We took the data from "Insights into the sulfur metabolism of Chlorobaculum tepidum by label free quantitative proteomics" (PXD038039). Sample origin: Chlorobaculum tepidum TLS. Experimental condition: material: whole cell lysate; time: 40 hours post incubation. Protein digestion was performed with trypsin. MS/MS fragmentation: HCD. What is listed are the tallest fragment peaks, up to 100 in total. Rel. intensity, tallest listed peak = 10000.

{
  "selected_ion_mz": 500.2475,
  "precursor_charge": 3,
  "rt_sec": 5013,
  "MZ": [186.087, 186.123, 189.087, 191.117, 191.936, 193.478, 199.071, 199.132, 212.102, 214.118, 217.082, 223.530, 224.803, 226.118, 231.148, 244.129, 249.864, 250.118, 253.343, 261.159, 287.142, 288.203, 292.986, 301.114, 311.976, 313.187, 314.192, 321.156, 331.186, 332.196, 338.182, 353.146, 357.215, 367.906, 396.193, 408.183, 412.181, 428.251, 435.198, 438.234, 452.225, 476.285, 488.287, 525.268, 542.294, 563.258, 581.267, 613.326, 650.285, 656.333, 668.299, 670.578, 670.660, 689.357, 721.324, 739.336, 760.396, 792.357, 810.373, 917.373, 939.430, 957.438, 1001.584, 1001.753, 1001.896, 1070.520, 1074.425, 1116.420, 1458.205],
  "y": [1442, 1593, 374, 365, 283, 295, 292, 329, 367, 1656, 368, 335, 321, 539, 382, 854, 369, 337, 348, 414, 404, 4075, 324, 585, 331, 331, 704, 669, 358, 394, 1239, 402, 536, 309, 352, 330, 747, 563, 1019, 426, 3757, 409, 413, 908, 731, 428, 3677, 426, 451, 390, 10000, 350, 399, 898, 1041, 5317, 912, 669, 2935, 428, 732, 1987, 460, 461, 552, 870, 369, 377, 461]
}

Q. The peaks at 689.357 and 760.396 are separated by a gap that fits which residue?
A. The gap equals 71.039 and corresponds to alanine (A), which has a residue mass of 71.037.

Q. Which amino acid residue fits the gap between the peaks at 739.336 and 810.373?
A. Observed 71.037, residue mass 71.037, matched to alanine (A).

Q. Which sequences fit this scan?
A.
1. NADKLFAASENYR, probability 99%

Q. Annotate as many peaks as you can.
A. 338.18 -> y2, 452.23 -> y3, 581.27 -> y4, 668.30 -> y5, 739.34 -> y6, 810.37 -> y7, 957.44 -> y8, 1070.52 -> y9, 186.09 -> b2, 301.11 -> b3, 542.29 -> b5, 689.36 -> b6, 760.40 -> b7, 321.16 -> y2-NH3, 435.20 -> y3-NH3, 563.26 -> y4-H2O, 650.29 -> y5-H2O, 721.32 -> y6-H2O, 792.36 -> y7-H2O, 939.43 -> y8-H2O, 412.18 -> b4-NH3, 525.27 -> b5-NH3, 189.09 -> SE-CO internal, 199.07 -> SE-H2O internal, 217.08 -> SE internal, 244.13 -> DK internal, 261.16 -> LF internal, 332.20 -> LFA internal, 357.22 -> DKL internal, 428.25 -> ADKL internal